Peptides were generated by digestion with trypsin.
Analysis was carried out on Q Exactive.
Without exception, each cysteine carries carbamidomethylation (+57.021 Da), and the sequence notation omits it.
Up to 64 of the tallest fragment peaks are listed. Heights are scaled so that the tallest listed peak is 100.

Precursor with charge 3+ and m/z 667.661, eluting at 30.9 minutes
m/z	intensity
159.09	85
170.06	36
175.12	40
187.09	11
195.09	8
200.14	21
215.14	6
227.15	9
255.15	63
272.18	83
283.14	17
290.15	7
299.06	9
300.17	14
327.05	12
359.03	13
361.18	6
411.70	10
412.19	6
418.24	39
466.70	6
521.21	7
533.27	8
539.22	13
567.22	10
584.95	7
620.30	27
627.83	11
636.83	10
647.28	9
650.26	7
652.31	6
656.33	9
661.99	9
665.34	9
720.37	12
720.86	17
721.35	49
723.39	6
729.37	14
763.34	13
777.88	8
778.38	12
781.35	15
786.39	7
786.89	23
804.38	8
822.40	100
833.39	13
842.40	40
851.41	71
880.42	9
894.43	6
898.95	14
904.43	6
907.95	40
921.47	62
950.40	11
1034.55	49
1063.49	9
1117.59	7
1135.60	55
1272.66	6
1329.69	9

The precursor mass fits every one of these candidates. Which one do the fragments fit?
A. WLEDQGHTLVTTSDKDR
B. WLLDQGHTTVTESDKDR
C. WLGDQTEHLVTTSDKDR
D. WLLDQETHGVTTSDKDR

A, i.e. WLEDQGHTLVTTSDKDR. b and y ion matches: 21 for A, 9 for B, 14 for C and 14 for D.

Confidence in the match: 0.99
Peak assignments: 159.09 -> Imm-W, 175.12 -> y1, 195.09 -> internal GH, 215.14 -> internal TL, 272.18 -> a2, 290.15 -> y2, 300.17 -> b2, 361.18 -> y6++, 411.70 -> y7++, 418.24 -> y3, 533.27 -> y4, 620.30 -> y5, 627.83 -> y11-H2O++, 636.83 -> y11++, 656.33 -> y12-H2O++, 661.99 -> prec-NH3+++, 665.34 -> y12++, 720.37 -> y13-H2O++, 720.86 -> y13-NH3++, 721.35 -> y6, 729.37 -> y13++, 777.88 -> y14-H2O++, 778.38 -> y14-NH3++, 786.89 -> y14++, 804.38 -> y7-H2O, 822.40 -> y7, 842.40 -> y15-H2O++, 851.41 -> y15++, 898.95 -> y16-H2O++, 904.43 -> y8-NH3, 907.95 -> y16++, 921.47 -> y8, 950.40 -> b8-NH3, 1034.55 -> y9, 1063.49 -> b9-NH3, 1117.59 -> y10-H2O, 1135.60 -> y10, 1272.66 -> y11, 1329.69 -> y12